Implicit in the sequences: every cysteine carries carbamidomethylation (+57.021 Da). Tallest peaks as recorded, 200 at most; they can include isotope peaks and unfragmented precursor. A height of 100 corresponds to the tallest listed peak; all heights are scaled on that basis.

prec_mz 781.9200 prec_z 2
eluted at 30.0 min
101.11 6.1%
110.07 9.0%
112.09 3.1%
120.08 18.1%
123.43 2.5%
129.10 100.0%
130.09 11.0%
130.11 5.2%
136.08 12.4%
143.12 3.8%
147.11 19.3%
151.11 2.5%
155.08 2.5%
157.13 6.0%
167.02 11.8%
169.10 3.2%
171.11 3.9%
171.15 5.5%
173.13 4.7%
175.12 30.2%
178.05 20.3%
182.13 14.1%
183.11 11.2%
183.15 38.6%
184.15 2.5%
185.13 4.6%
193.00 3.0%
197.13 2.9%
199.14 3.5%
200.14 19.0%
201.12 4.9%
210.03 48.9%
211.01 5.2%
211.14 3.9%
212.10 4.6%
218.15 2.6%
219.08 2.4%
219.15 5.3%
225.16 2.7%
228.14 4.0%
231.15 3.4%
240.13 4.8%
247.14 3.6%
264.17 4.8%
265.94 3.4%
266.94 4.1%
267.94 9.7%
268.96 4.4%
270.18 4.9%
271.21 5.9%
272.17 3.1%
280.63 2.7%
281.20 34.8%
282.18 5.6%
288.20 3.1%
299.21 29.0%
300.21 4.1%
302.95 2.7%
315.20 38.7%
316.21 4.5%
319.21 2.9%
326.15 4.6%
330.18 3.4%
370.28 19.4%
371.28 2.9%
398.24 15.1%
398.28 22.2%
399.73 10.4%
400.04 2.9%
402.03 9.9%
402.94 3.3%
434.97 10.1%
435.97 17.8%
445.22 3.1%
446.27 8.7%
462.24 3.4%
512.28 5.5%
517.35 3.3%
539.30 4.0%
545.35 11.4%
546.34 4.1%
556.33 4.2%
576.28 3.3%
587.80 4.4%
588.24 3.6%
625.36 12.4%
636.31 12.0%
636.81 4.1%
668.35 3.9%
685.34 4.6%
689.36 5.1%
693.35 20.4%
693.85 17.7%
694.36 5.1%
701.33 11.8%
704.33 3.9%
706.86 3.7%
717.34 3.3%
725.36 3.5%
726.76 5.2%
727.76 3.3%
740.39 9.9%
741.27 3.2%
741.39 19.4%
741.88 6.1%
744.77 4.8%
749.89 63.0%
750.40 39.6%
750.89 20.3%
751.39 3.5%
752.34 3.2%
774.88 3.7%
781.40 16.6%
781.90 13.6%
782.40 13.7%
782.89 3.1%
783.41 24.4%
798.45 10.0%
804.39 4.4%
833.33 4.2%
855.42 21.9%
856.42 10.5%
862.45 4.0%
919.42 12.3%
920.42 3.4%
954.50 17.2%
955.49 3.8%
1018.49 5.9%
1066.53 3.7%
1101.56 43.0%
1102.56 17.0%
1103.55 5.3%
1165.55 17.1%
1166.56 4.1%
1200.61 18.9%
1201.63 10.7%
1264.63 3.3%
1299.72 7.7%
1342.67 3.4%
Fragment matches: 101.11 (a1), 120.08 (immonium F), 129.10 (y1-H2O), 130.09 (y1-NH3), 130.11 (y1-H2O M+1), 147.11 (y1), 182.13 (b2-H2O), 183.11 (b2-NH3), 200.14 (b2), 201.12 (y2-NH3), 218.15 (y2), 270.18 (AVV internal), 271.21 (a3), 281.20 (b3-H2O), 282.18 (b3-NH3), 299.21 (b3), 300.21 (b3 M+1), 315.20 (y3), 316.21 (y3 M+1), 398.24 (y4-CH4SO), 462.24 (y4), 512.28 (y5-CH4SO), 517.35 (a5), 545.35 (b5), 546.34 (b5 M+1), 576.28 (y5), 689.36 (y6), 804.39 (y7), 855.42 (y8-CH4SO), 856.42 (y8-CH4SO M+1), 919.42 (y8), 954.50 (y9-CH4SO), 1018.49 (y9), 1101.56 (y10-CH4SO), 1102.56 (y10-CH4SO M+1), 1165.55 (y10), 1166.56 (y10 M+1), 1264.63 (y11)
Proposed sequence: KAVVFVDDLNM(ox)PAK
Probability correct: 99%
Calculated monoisotopic mass: 1561.8174 Da; Intensity explained: 38%; Protein: Dynein axonemal heavy chain 3 (DNAH3, Q8TD57); Taxon: Homo sapiens; Neutral mass: 1561.825 Da; Order not shown by the fragments: K1-A2

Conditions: Sample origin: Homo sapiens. Sample conditions: material: ejaculated spermatozoa. Protease for the digest: trypsin. For these spectra the fragmentation method was HCD.